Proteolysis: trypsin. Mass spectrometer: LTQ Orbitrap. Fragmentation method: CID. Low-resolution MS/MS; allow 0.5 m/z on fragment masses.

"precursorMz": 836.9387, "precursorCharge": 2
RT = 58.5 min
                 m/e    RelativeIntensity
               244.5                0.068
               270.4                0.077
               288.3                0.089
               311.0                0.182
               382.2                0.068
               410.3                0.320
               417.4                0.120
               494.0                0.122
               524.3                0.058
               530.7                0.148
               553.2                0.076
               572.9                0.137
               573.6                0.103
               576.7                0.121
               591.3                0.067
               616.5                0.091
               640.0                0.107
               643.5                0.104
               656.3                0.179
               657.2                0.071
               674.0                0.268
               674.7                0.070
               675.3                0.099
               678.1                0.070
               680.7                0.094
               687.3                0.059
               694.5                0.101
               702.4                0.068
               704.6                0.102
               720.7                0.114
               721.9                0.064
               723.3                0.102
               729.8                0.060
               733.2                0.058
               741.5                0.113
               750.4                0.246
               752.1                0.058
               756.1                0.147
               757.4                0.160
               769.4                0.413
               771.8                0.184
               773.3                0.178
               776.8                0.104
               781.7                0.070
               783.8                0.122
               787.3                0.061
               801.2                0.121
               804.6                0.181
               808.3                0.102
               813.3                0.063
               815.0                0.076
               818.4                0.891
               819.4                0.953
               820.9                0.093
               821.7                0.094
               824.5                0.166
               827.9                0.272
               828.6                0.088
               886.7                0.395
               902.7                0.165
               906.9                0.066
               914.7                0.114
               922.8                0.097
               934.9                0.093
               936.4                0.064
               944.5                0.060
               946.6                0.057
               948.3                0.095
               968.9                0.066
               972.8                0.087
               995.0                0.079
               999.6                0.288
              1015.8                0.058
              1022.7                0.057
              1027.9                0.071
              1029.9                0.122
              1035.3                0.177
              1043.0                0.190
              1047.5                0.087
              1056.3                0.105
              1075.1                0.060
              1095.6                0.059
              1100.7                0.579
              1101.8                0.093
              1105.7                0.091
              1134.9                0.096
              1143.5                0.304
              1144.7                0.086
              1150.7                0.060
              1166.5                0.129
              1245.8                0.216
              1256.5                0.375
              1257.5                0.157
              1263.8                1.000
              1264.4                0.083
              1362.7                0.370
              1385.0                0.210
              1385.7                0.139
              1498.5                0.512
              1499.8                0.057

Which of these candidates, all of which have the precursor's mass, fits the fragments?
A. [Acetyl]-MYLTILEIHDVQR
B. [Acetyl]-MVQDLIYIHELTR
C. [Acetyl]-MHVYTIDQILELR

[Acetyl]-MHVYTIDQILELR (C). How many b and y ions match? 4 for A, 3 for B and 22 for C.

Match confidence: almost certain
Peaks accounted for: 288.3: y2+ | 417.4: y3+ | 643.5: y5+ | 886.7: y7+ | 999.6: y8+ | 1100.7: y9+ | 1263.8: y10+ | 1362.7: y11+ | 1499.8: y12+ | 311.0: b2+ | 410.3: b3+ | 787.3: b6+ | 1143.5: b9+ | 1256.5: b10+ | 1498.5: b12+ | 656.3: b5-H2O+ | 769.4: b6-H2O+ | 382.2: a3+ | 827.9: parent-H2O++ | 657.2: b5-H2O+ 13C | 1101.8: y9+ 13C | 1144.7: b9+ 13C | 1257.5: b10+ 13C